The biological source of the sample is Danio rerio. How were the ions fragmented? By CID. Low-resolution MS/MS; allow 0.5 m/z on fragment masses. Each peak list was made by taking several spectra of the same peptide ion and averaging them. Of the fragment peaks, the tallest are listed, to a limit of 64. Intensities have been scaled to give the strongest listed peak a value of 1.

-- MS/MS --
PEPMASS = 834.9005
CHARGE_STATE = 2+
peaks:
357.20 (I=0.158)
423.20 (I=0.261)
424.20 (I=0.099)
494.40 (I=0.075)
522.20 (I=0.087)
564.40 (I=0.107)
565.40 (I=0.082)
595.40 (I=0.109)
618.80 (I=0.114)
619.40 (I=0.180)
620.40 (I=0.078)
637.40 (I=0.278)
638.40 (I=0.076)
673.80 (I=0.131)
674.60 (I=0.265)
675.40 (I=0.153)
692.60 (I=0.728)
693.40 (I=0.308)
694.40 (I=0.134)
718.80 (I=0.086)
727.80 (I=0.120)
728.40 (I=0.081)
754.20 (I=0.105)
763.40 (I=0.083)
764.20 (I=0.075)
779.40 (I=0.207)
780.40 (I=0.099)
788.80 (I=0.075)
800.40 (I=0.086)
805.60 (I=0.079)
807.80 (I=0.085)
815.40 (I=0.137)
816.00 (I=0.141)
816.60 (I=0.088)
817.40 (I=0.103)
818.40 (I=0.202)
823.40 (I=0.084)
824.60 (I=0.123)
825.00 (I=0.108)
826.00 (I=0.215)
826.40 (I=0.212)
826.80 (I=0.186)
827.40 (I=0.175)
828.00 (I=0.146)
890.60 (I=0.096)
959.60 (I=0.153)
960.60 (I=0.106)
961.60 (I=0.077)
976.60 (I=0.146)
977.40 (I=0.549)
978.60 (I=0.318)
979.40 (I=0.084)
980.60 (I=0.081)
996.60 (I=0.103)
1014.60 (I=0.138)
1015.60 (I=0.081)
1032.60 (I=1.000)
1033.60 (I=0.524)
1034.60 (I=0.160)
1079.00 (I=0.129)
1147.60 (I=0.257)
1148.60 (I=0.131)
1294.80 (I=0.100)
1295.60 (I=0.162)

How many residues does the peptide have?
The peptide has 15 residues.

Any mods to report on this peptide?
Yes, it is modified: carbamidomethylation on C3.

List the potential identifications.
1) LTC(cam)FDPVGSPPSTYK, probability 99%

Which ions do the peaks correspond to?
1032.60	y10+
692.60	y6+
977.40	b9+
1033.60	y10+ M+1
978.60	b9+ M+1
693.40	y6+ M+1
637.40	b5+
1147.60	y11+
826.00	p-H2O++
779.40	y7+
818.40	y8-H2O+
619.40	b5-H2O+
357.20	b3-H2O+
959.60	b9-H2O+
1014.60	y10-H2O+
815.40	b7-H2O+
1148.60	y11+ M+1
595.40	y5+
960.60	b9-H2O+ M+1
1294.80	y12+
780.40	y7+ M+1
890.60	b8+
522.20	b4+
1015.60	y10-H2O+ M+1
805.60	a7+
620.40	b5-H2O+ M+1
638.40	b5+ M+1
494.40	a4+